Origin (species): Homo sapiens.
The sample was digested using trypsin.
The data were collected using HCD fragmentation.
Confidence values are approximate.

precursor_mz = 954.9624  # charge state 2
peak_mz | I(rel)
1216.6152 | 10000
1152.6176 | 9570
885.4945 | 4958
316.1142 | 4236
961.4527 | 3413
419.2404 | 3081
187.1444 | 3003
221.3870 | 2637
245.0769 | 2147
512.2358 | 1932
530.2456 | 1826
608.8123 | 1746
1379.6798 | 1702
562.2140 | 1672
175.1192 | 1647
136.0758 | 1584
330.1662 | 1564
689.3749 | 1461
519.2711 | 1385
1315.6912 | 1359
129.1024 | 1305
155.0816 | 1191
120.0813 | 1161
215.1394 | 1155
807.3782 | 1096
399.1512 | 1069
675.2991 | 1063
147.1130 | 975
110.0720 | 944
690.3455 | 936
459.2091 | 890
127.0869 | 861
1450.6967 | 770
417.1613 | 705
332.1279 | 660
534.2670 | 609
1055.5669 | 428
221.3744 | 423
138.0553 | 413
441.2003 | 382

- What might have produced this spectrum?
  TIDEAYPSM(ox)PVGITGWR - 99%

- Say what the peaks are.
  136.0758 -> imm. Y; 175.1192 -> y1; 187.1444 -> a2; 215.1394 -> b2; 245.0769 -> DE internal; 316.1142 -> DEA internal; 330.1662 -> b3; 332.1279 -> PSM(ox) internal; 441.2003 -> b4-H2O; 459.2091 -> b4; 512.2358 -> b5-H2O; 519.2711 -> y4; 530.2456 -> b5; 608.8123 -> y11++; 675.2991 -> b6-H2O; 689.3749 -> y6; 690.3455 -> y12++; 885.4945 -> y8; 1055.5669 -> y10-CH4SO; 1152.6176 -> y11-CH4SO; 1216.6152 -> y11; 1379.6798 -> y12

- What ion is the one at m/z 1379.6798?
  At m/z 1379.6798: y12, corresponding to the last 12 residues (YPSMPVGITGWR), charge 1+.

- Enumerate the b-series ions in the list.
  b2, b3, b4 and b5.

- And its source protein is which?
  Translation initiation factor IF-2, mitochondrial (MTIF2, P46199), residues 406 to 422.